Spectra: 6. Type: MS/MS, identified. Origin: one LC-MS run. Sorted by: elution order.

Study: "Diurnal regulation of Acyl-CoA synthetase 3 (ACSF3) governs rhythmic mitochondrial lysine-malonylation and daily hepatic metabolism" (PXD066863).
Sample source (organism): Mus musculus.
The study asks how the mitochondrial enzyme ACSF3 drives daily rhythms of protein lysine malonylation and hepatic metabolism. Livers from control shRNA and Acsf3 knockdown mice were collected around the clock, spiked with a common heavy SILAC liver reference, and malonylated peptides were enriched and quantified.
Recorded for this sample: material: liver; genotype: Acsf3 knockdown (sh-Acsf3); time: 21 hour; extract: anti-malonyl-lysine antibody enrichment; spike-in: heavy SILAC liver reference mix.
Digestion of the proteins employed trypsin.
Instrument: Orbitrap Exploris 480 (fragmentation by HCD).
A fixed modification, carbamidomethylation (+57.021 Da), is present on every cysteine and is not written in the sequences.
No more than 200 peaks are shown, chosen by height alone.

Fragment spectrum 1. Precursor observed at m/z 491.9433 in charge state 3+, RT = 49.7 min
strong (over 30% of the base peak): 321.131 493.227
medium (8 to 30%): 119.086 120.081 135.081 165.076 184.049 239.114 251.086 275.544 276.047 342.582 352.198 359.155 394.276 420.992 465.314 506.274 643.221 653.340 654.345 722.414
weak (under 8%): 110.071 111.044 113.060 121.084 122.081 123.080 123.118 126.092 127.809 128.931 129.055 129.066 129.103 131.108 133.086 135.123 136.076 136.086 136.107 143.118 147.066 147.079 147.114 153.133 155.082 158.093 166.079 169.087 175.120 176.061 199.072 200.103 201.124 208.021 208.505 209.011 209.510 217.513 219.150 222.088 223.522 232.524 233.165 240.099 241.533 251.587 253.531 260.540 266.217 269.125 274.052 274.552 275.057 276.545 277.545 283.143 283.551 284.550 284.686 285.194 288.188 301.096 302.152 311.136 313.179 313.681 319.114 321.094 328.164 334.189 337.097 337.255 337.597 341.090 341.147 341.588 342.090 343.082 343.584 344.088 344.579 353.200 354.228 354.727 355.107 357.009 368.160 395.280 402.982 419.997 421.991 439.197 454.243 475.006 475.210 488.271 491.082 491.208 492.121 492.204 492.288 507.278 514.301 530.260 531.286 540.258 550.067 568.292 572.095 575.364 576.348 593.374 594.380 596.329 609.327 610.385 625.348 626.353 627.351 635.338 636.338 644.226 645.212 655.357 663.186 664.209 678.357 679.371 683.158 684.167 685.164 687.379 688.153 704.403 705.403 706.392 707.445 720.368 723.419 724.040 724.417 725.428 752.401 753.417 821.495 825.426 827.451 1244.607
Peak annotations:
153.133  y(1)
266.217  y(2)
337.255  y(3)
394.276  y(4)
465.314  y(5)
593.374  y(6)
722.414  y(7)
239.114  b(2)
352.198  b(3)
506.274  b(5)
653.340  b(6)
135.123  y(1)-H2O
136.107  y(1)-NH3
576.348  y(6)-NH3
704.403  y(7)-H2O
334.189  b(3)-H2O
625.348  a(6)
200.103  internal AGA
302.152  internal PGF
328.164  internal QAGA
530.260  internal PGFVE
110.071  H immonium
120.081  F immonium
121.084  F immonium isotope
353.200  b(3) isotope
395.280  y(4) isotope
507.278  b(5) isotope
594.380  y(6) isotope
626.353  a(6) isotope
627.351  a(6) 2nd isotope
654.345  b(6) isotope
705.403  y(7)-H2O isotope
723.419  y(7) isotope
724.417  y(7) 2nd isotope
Leading candidate: THLPGFVEQAGALK(+6) 0.99
Modifications: a heavy SILAC label on K14
Explained intensity: 28%
Source protein: Peroxiredoxin-5, mitochondrial (Prdx5, P99029)
Precursor neutral mass: 1472.808 Da

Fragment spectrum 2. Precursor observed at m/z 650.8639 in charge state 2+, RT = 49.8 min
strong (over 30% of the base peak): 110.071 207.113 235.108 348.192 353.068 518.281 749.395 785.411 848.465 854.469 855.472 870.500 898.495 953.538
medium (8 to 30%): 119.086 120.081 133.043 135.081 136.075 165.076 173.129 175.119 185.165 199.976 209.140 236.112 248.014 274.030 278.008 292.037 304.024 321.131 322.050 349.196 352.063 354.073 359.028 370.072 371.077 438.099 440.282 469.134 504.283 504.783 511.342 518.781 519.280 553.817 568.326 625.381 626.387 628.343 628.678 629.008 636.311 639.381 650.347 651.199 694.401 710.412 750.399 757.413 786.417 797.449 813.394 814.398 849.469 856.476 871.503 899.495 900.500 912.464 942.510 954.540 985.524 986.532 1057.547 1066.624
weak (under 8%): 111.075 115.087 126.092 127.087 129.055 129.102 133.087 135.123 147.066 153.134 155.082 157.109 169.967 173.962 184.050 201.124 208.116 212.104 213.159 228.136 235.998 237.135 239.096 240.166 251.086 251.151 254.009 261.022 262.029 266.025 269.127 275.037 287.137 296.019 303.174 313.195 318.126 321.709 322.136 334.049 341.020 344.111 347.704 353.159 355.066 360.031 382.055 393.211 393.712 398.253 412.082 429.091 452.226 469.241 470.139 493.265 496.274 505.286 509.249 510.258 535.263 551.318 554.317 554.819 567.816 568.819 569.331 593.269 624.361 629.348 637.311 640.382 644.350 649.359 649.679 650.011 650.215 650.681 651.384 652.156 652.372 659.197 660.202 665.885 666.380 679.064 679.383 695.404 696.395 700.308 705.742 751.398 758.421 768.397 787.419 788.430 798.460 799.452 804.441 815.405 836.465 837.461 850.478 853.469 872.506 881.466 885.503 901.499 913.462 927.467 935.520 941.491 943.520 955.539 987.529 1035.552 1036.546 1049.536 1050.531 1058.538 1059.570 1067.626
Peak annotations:
153.134  y(1)
240.166  y(2)
440.282  y(4)
639.381  y(6)
710.412  y(7)
797.449  y(8)
854.469  y(9)
953.538  y(10)
1066.624  y(11)
235.108  b(2)
348.192  b(3)
504.283  b(5)
135.123  y(1)-H2O
551.318  y(5)-NH3
836.465  y(9)-H2O
935.520  y(10)-H2O
207.113  a(2)
269.127  internal AQS-H2O
287.137  internal AQS
120.081  F immonium
208.116  a(2) isotope
236.112  b(2) isotope
349.196  b(3) isotope
505.286  b(5) isotope
640.382  y(6) isotope
837.461  y(9)-H2O isotope
855.472  y(9) isotope
856.476  y(9) 2nd isotope
954.540  y(10) isotope
955.539  y(10) 2nd isotope
1067.626  y(11) isotope
Leading candidate: SFLVGSAAQSLSK(+6) 0.99
Modifications: a heavy SILAC label on K13
Explained intensity: 26%
Precursor neutral mass: 1299.713 Da

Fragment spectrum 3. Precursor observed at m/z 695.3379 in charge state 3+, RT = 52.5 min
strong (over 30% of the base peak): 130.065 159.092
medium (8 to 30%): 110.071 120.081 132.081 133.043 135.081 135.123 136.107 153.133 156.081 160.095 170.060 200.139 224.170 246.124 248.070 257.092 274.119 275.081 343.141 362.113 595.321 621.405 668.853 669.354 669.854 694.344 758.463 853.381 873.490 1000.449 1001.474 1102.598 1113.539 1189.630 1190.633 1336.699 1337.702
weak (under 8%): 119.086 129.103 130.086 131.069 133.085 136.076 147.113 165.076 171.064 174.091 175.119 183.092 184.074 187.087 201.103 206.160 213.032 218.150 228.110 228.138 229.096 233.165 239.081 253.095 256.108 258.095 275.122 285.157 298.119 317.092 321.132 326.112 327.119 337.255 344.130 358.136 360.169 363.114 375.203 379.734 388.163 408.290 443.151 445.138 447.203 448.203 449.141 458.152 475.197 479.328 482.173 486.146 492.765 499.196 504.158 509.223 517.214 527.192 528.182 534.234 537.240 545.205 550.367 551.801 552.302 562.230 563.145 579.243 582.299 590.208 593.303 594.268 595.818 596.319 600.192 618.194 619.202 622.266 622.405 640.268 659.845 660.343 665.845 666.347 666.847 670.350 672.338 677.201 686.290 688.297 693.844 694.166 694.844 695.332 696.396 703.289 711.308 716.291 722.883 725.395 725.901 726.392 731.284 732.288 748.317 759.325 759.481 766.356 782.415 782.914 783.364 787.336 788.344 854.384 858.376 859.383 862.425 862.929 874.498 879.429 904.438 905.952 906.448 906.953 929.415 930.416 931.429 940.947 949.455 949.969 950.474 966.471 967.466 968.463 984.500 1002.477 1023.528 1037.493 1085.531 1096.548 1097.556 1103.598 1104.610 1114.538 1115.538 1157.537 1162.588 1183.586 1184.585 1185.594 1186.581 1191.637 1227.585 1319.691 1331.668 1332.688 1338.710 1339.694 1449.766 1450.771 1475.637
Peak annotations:
153.133  y(1)
224.170  y(2)
337.255  y(3)
408.290  y(4)
479.328  y(5)
550.367  y(6)
621.405  y(7)
758.463  y(8)
379.734  y(8)²⁺
873.490  y(9)
1102.598  y(11)
551.801  y(11)²⁺
1189.630  y(12)
595.321  y(12)²⁺
1336.699  y(13)
668.853  y(13)²⁺
725.395  y(14)²⁺
782.415  y(15)²⁺
862.425  y(16)²⁺
905.952  y(17)²⁺
949.455  y(18)²⁺
274.119  b(2)
748.317  b(6)
135.123  y(1)-H2O
136.107  y(1)-NH3
206.160  y(2)-H2O
492.765  y(10)-NH3²⁺
659.845  y(13)-H2O²⁺
660.343  y(13)-NH3²⁺
940.947  y(18)-NH3²⁺
256.108  b(2)-H2O
343.141  b(3)-H2O
618.194  b(5)-NH3
731.284  b(6)-NH3
246.124  a(2)
248.070  internal SC
253.095  internal DH
275.081  internal CN
285.157  internal AAAA
362.113  internal SCN
375.203  internal NIF
388.163  internal CNI
475.197  internal SCNI
110.071  H immonium
120.081  F immonium
133.043  C(cam) immonium
159.092  W immonium
160.095  W immonium isotope
275.122  b(2) isotope
363.114  internal SCN isotope
552.302  y(11)²⁺ isotope
595.818  y(12)²⁺ isotope
596.319  y(12)²⁺ 2nd isotope
619.202  b(5)-NH3 isotope
622.405  y(7) isotope
669.354  y(13)²⁺ isotope
669.854  y(13)²⁺ 2nd isotope
670.350  y(13)²⁺ 3rd isotope
725.901  y(14)²⁺ isotope
732.288  b(6)-NH3 isotope
782.914  y(15)²⁺ isotope
862.929  y(16)²⁺ isotope
874.498  y(9) isotope
906.448  y(17)²⁺ isotope
906.953  y(17)²⁺ 2nd isotope
1103.598  y(11) isotope
1104.610  y(11) 2nd isotope
1190.633  y(12) isotope
1191.637  y(12) 2nd isotope
1337.702  y(13) isotope
1338.710  y(13) 2nd isotope
Leading candidate: WSSCNIFSTQDHAAAAIAK(+6) 0.99
Modifications: a heavy SILAC label on K19
Explained intensity: 54%
Precursor neutral mass: 2082.992 Da

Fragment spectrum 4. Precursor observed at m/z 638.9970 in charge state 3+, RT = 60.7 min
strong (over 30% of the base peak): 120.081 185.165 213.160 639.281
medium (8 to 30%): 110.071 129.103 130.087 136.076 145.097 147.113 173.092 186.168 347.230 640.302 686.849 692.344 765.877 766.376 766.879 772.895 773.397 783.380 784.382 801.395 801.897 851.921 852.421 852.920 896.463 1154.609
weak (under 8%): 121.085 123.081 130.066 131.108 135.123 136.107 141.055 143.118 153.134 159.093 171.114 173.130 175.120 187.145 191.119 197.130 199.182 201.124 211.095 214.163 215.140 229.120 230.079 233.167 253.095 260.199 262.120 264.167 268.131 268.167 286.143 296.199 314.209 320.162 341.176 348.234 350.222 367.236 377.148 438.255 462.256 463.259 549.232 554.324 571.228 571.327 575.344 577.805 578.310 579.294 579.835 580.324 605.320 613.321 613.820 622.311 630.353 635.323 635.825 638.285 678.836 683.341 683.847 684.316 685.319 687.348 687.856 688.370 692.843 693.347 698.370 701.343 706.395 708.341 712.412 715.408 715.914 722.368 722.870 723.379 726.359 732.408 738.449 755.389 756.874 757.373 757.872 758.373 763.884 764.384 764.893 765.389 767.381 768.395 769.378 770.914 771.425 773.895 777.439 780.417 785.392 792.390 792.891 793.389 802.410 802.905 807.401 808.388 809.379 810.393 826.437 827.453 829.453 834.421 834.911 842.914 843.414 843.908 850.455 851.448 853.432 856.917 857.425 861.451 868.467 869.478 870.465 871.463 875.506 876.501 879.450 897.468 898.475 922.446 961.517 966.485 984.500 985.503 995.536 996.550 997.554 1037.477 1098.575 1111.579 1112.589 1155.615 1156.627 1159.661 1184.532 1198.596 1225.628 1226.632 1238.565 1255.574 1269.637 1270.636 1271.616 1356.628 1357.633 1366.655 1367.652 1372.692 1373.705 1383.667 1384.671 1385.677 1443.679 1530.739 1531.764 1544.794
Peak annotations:
870.465  y(8)
984.500  y(9)
1154.609  y(11)
577.805  y(11)²⁺
1269.637  y(12)
635.323  y(12)²⁺
1383.667  y(13)
692.344  y(13)²⁺
1530.739  y(14)
765.877  y(14)²⁺
801.395  y(15)²⁺
851.921  y(16)²⁺
213.160  b(2)
314.209  b(3)
201.124  y(4)-NH3²⁺
966.485  y(9)-H2O
1366.655  y(13)-NH3
683.341  y(13)-H2O²⁺
756.874  y(14)-H2O²⁺
757.373  y(14)-NH3²⁺
792.390  y(15)-H2O²⁺
842.914  y(16)-H2O²⁺
843.414  y(16)-NH3²⁺
296.199  b(3)-H2O
367.236  b(4)-H2O
861.451  b(16)-NH3²⁺
185.165  a(2)
145.097  internal TA-CO
173.092  internal TA
187.145  internal IT-CO
215.140  internal IT
262.120  internal FN
110.071  H immonium
120.081  F immonium
121.085  F immonium isotope
186.168  a(2) isotope
214.163  b(2) isotope
578.310  y(11)²⁺ isotope
635.825  y(12)²⁺ isotope
683.847  y(13)-H2O²⁺ isotope
692.843  y(13)²⁺ isotope
693.347  y(13)²⁺ 2nd isotope
757.872  y(14)-NH3²⁺ isotope
758.373  y(14)-NH3²⁺ 2nd isotope
766.376  y(14)²⁺ isotope
766.879  y(14)²⁺ 2nd isotope
767.381  y(14)²⁺ 3rd isotope
792.891  y(15)-H2O²⁺ isotope
793.389  y(15)-H2O²⁺ 2nd isotope
801.897  y(15)²⁺ isotope
852.421  y(16)²⁺ isotope
852.920  y(16)²⁺ 2nd isotope
871.463  y(8) isotope
985.503  y(9) isotope
1155.615  y(11) isotope
1156.627  y(11) 2nd isotope
1270.636  y(12) isotope
1367.652  y(13)-NH3 isotope
1384.671  y(13) isotope
1385.677  y(13) 2nd isotope
Leading candidate: VITAFNDGLNHLDSLKGT 0.85; something else 0.15
Modifications: none
Explained intensity: 49%
Precursor neutral mass: 1913.969 Da

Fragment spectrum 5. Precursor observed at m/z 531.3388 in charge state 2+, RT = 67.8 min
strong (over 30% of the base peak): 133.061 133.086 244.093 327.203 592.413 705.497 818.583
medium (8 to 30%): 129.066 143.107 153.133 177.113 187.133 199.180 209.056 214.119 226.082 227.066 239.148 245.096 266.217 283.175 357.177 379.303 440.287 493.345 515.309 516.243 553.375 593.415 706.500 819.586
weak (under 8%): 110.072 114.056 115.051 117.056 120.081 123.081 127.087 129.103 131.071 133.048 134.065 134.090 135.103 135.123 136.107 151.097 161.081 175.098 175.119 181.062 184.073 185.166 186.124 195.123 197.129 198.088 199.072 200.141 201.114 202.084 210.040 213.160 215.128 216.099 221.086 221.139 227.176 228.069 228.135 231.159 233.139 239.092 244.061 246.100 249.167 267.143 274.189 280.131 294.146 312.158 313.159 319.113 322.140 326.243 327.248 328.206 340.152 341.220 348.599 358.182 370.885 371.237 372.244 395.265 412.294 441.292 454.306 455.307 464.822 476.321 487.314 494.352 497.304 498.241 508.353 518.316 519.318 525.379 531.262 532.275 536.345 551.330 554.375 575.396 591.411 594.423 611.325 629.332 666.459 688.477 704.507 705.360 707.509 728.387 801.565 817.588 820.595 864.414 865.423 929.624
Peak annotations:
153.133  y(1)
266.217  y(2)
379.303  y(3)
493.345  y(4)
592.413  y(5)
705.497  y(6)
818.583  y(7)
244.093  b(2)
357.177  b(3)
135.123  y(1)-H2O
136.107  y(1)-NH3
476.321  y(4)-NH3
688.477  y(6)-NH3
226.082  b(2)-H2O
227.066  b(2)-NH3
340.152  b(3)-NH3
216.099  a(2)
326.243  internal LIV
327.203  internal IVN
341.220  internal NLL
440.287  internal LIVN
454.306  internal QLIV
228.069  b(2)-NH3 isotope
245.096  b(2) isotope
246.100  b(2) 2nd isotope
328.206  internal IVN isotope
358.182  b(3) isotope
441.292  internal LIVN isotope
455.307  internal QLIV isotope
494.352  y(4) isotope
593.415  y(5) isotope
594.423  y(5) 2nd isotope
706.500  y(6) isotope
707.509  y(6) 2nd isotope
819.586  y(7) isotope
820.595  y(7) 2nd isotope
Leading candidate: DQLIVNLLK(+6) 0.99
Modifications: a heavy SILAC label on K9
Explained intensity: 49%
Source protein: L-lactate dehydrogenase A chain (Ldha, P06151)
Precursor neutral mass: 1060.663 Da

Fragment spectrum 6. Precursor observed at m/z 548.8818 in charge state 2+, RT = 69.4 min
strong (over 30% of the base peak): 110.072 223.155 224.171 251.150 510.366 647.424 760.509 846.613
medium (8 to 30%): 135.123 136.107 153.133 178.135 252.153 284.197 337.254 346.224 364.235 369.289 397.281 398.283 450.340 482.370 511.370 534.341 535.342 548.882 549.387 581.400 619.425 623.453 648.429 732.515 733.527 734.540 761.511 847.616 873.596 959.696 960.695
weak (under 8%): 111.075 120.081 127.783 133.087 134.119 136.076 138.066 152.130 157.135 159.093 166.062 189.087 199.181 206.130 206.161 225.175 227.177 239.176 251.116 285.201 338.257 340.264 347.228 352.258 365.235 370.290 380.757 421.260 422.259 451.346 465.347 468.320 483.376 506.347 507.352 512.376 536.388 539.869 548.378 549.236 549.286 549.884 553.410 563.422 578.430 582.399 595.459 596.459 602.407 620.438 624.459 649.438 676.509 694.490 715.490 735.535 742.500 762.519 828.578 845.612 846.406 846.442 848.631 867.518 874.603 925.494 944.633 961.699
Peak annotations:
153.133  y(1)
224.171  y(2)
337.254  y(3)
450.340  y(4)
563.422  y(5)
676.509  y(6)
733.527  y(7)
846.613  y(8)
959.696  y(9)
251.150  b(2)
364.235  b(3)
421.260  b(4)
534.341  b(5)
647.424  b(6)
760.509  b(7)
380.757  b(7)²⁺
873.596  b(8)
944.633  b(9)
135.123  y(1)-H2O
136.107  y(1)-NH3
206.161  y(2)-H2O
346.224  b(3)-H2O
742.500  b(7)-H2O
223.155  a(2)
506.347  a(5)
732.515  a(7)
539.869  parent-H2O²⁺
548.882  parent²⁺
199.181  internal LL-CO
227.177  internal LL
284.197  internal LLG
397.281  internal LLGL
110.072  H immonium
111.075  H immonium isotope
225.175  y(2) isotope
252.153  b(2) isotope
285.201  internal LLG isotope
338.257  y(3) isotope
347.228  b(3)-H2O isotope
365.235  b(3) isotope
398.283  internal LLGL isotope
422.259  b(4) isotope
451.346  y(4) isotope
507.352  a(5) isotope
535.342  b(5) isotope
549.387  parent²⁺ isotope
549.884  parent²⁺ 2nd isotope
648.429  b(6) isotope
649.438  b(6) 2nd isotope
761.511  b(7) isotope
762.519  b(7) 2nd isotope
847.616  y(8) isotope
874.603  b(8) isotope
960.695  y(9) isotope
961.699  y(9) 2nd isotope
Leading candidate: HLLGLLLIAK(+6) 0.99
Modifications: a heavy SILAC label on K10
Explained intensity: 81%
Source protein: Peroxisomal carnitine O-octanoyltransferase (Crot, Q9DC50)
Precursor neutral mass: 1095.749 Da